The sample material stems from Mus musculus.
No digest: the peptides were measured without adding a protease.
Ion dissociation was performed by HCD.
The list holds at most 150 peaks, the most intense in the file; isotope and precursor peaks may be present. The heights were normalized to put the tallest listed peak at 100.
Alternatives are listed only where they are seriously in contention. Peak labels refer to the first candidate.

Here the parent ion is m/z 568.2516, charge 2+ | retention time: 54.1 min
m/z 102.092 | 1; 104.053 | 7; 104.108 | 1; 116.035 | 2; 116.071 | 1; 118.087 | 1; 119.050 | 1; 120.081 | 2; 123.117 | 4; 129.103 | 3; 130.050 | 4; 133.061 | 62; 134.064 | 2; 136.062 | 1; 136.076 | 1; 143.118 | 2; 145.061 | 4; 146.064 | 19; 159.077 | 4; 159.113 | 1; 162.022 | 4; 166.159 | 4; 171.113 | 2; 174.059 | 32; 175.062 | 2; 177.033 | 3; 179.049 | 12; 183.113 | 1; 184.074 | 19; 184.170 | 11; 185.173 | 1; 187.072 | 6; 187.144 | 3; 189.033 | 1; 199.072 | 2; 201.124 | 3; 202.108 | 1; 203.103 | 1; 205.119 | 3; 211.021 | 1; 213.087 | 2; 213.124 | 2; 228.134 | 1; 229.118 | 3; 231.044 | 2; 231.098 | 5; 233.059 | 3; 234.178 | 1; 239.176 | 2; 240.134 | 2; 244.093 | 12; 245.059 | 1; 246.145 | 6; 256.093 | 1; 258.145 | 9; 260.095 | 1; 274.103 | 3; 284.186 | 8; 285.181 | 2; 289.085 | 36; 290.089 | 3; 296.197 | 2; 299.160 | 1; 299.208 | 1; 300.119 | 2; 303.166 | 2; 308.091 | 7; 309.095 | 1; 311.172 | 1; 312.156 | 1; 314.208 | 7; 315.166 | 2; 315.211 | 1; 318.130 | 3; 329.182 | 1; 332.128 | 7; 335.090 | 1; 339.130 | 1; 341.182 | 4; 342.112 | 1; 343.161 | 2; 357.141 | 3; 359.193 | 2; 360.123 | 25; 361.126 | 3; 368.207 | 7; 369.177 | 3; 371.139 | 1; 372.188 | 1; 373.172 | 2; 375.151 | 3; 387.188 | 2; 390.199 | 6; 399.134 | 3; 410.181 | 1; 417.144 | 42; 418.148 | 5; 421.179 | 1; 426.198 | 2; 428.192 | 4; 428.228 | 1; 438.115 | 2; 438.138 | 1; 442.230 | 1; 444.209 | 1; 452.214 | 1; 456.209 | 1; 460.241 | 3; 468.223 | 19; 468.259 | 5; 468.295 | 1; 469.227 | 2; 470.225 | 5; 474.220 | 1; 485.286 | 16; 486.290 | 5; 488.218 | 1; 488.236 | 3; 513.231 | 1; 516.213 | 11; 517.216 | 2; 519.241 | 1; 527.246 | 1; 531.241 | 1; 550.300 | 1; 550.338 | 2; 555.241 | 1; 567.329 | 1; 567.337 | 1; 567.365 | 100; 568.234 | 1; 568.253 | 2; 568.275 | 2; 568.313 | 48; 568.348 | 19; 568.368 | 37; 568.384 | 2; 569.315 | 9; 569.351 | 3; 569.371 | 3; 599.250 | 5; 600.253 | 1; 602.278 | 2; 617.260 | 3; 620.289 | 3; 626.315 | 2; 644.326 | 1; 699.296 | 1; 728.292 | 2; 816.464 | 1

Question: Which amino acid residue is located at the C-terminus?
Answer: The residue is asparagine (N).

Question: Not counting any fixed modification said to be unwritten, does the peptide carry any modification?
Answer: Yes, modified as follows: acetylation on the N-terminus.

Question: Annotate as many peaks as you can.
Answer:
  133.06 y1
  246.15 y2
  303.17 y3
  390.20 y4
  519.24 y5
  620.29 y6
  174.06 b1
  289.09 b2
  360.12 b3
  417.14 b4
  516.21 b5
  617.26 b6
  116.04 y1-NH3
  228.13 y2-H2O
  229.12 y2-NH3
  372.19 y4-H2O
  373.17 y4-NH3
  602.28 y6-H2O
  342.11 b3-H2O
  399.13 b4-H2O
  599.25 b6-H2O
  728.29 b7-H2O
  146.06 a1
  332.13 a3
  488.22 a5
  568.25 parent^2
  143.12 int GL-CO
  145.06 int SG
  159.08 int DA-CO
  171.11 int GL
  183.11 int VT-H2O
  187.07 int DA
  201.12 int VT
  203.10 int TE-CO
  213.09 int TE-H2O
  231.10 int TE
  240.13 int GVT-H2O
  244.09 int DAG
  256.09 int ESG-H2O
  258.15 int GVT
  274.10 int ESG
  300.12 int TES-H2O
  318.13 int TES
  329.18 int AGVT
  343.16 int DAGV
  375.15 int TESG
  387.19 int GVTE
  104.05 imm. M
  134.06 y1 13C
  175.06 b1 13C
  290.09 b2 13C
  361.13 b3 13C
  418.15 b4 13C
  517.22 b5 13C
  600.25 b6-H2O 13C

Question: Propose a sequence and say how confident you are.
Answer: [+42.0106]-MDAGVTESGLN
Certainty: high

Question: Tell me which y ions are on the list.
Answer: y1, y2, y3, y4, y5 and y6.